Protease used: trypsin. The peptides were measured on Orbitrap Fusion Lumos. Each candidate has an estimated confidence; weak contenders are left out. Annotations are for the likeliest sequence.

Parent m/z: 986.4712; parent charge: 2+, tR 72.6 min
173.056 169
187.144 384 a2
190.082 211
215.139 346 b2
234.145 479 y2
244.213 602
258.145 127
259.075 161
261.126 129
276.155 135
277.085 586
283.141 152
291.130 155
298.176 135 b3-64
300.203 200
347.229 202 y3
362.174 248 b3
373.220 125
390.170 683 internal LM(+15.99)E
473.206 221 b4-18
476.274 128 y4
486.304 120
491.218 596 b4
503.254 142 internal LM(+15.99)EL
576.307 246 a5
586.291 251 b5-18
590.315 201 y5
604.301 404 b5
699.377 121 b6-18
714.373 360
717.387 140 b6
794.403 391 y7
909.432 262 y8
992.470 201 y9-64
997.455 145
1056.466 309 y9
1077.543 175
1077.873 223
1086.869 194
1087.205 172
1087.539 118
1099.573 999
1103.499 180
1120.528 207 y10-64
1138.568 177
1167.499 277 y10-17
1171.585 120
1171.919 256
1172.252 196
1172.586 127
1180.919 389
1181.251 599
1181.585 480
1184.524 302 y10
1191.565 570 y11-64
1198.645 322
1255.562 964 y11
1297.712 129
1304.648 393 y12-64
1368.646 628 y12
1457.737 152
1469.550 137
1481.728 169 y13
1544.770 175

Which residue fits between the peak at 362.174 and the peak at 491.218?
With a residue mass of 129.043, glutamate (E) matches the gap of 129.044.

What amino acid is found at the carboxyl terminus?
It is lysine (K).

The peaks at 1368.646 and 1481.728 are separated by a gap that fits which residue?
The two peaks differ by 113.082; this matches leucine or isoleucine (L/I), residue mass 113.084.

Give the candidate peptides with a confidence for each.
TLM(+15.99)ELLAQM(+15.99)DGFNEISK, probability 0.99
Probable co-eluting peptide: TITLSC(+57.02)VVPSSGLGDIPTR (2+), giving 373.22 = y3; 486.30 = y4; 1099.57 = y11; 1198.65 = y12; 1297.71 = y13; 1457.74 = y14; 1544.77 = y15